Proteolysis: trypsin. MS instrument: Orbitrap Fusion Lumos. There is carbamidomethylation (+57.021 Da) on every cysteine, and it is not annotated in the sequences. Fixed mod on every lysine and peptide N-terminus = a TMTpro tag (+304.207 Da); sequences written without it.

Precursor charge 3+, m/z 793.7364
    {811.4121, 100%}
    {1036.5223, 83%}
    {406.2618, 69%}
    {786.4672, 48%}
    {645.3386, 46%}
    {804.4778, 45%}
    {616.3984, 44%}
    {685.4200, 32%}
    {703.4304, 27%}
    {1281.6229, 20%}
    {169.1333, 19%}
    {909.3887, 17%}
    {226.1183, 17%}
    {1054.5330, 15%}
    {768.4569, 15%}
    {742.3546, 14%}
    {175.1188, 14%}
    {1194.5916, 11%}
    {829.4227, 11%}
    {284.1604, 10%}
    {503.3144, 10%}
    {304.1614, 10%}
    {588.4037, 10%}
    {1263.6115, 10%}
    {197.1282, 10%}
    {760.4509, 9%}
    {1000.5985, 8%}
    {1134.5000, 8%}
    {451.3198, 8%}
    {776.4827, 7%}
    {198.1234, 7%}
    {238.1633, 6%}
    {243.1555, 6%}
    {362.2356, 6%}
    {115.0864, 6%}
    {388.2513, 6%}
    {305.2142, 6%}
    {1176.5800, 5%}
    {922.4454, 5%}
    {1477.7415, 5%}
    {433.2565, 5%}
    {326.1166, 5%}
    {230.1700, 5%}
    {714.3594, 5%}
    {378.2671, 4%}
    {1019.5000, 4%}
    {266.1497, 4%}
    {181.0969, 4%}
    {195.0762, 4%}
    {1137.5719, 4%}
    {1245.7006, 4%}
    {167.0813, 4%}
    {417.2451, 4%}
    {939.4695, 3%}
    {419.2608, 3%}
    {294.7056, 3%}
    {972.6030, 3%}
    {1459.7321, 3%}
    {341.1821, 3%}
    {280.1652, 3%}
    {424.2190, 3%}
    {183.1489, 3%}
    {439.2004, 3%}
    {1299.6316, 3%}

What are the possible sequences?
* TPISTPVSGTPQPS(+79.97)PMIER (very strong, 99%)

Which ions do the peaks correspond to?
175.1188 [y1], 304.1614 [y2], 417.2451 [y3], 645.3386 [y5], 909.3887 [y7], 1134.5000 [y9], 406.2618 [b1], 503.3144 [b2], 616.3984 [b3], 703.4304 [b4], 804.4778 [b5], 1000.5985 [b7], 1245.7006 [b10], 714.3594 [y6-H3PO4], 811.4121 [y7-H3PO4], 939.4695 [y8-H3PO4], 1036.5223 [y9-H3PO4], 1137.5719 [y10-H3PO4], 1194.5916 [y11-H3PO4], 1281.6229 [y12-H3PO4], 1477.7415 [y14-H3PO4], 685.4200 [b4-H2O], 786.4672 [b5-H2O], 378.2671 [a1], 588.4037 [a3], 776.4827 [a5], 972.6030 [a7], 169.1333 [int. PV-CO], 197.1282 [int. PV], 198.1234 [int. PQ-CO], 226.1183 [int. PQ], 266.1497 [int. PVS-H2O], 284.1604 [int. PVS], 341.1821 [int. PVSG], 424.2190 [int. TPQP], 305.2142 [whole tag]

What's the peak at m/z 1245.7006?
m/z 1245.7006 represents b10, namely the first 10 residues (TPISTPVSGT), charge 1+.

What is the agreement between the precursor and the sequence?
The theoretical value, m/z 793.7365, yields a relative error of -0.2 ppm.

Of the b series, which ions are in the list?
b1, b2, b3, b4, b5, b7 and b10.

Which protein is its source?
BAR/IMD domain-containing adapter protein 2-like 1 (Baiap2l1, Q9DBJ3), residues 248 to 266.